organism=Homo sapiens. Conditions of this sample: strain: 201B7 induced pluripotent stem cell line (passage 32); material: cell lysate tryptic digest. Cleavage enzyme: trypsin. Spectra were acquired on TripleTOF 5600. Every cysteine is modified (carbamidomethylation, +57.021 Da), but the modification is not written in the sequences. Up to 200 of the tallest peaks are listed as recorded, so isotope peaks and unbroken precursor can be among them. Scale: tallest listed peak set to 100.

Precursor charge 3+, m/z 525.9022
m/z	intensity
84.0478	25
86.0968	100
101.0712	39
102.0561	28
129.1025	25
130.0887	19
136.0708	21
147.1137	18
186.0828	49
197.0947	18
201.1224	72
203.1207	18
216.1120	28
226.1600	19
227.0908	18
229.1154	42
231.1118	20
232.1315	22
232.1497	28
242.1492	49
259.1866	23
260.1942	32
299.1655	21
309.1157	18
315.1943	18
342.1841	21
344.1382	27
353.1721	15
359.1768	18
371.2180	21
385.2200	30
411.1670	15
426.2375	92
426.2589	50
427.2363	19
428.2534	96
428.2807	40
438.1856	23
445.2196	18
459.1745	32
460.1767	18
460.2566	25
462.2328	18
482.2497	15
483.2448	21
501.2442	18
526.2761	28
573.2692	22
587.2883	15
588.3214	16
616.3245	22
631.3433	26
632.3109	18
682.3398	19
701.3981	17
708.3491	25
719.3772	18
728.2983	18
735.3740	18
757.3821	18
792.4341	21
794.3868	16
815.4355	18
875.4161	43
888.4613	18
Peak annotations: 147.1137 -> y1 +K, 260.1942 -> y2 +L, 631.3433 -> y5 +NEQ, 875.4161 -> y7 +DE, 229.1154 -> b2 +DL, 459.1745 -> b4 +DD, 129.1025 -> y1-H2O, 130.0887 -> y1-NH3, 201.1224 -> a2, 86.0968 -> Imm-L/I, 101.0712 -> Imm-Q, 102.0561 -> Imm-E, 460.1767 -> b4 M+1
Top candidate: DLDDIEDENEQLK
Certainty: firm, 99%
Mods: none
Share of listed intensity explained: 28%
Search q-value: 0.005
From protein: PRKC apoptosis WT1 regulator protein (PAWR, Q96IZ0)
Species: Homo sapiens
Measured neutral mass: 1574.685 Da